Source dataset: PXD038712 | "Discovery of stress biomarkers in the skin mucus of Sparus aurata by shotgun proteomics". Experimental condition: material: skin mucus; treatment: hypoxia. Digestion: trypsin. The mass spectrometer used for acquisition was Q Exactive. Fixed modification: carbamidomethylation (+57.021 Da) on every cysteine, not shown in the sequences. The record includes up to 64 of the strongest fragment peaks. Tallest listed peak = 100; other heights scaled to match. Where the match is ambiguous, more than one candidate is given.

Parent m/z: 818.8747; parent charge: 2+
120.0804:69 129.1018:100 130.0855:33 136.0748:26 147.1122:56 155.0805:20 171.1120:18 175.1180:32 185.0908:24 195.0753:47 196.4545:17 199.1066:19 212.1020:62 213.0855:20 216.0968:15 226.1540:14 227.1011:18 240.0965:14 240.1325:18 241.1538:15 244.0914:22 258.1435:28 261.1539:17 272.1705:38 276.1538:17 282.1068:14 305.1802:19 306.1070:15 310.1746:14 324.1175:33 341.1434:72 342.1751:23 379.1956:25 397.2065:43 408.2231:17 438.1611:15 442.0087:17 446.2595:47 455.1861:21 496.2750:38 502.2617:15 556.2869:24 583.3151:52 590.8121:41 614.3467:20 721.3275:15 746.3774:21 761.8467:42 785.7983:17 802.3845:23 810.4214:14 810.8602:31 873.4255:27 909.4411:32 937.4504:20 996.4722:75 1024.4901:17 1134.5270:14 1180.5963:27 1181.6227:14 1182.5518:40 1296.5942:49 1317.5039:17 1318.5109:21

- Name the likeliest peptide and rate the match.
    NPENWSYYHGLEK (near certain, 99%)

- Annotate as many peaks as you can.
  129.1018	y1-18
130.0855	y1-17
136.0748	Imm-Y
147.1122	y1
171.1120	GL internal
195.0753	b2-17
199.1066	PE-28 internal
212.1020	b2
216.0968	EN-28 internal
227.1011	PE internal
244.0914	EN internal
258.1435	y2-18
276.1538	y2
324.1175	b3-17
341.1434	b3
438.1611	b4-17
446.2595	y4
455.1861	b4
583.3151	y5
746.3774	y6
761.8467	y12^2
909.4411	y7
996.4722	y8
1182.5518	y9
1296.5942	y10

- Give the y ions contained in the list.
  y1, y2, y4, y5, y6, y7, y8, y9, y10 and y12.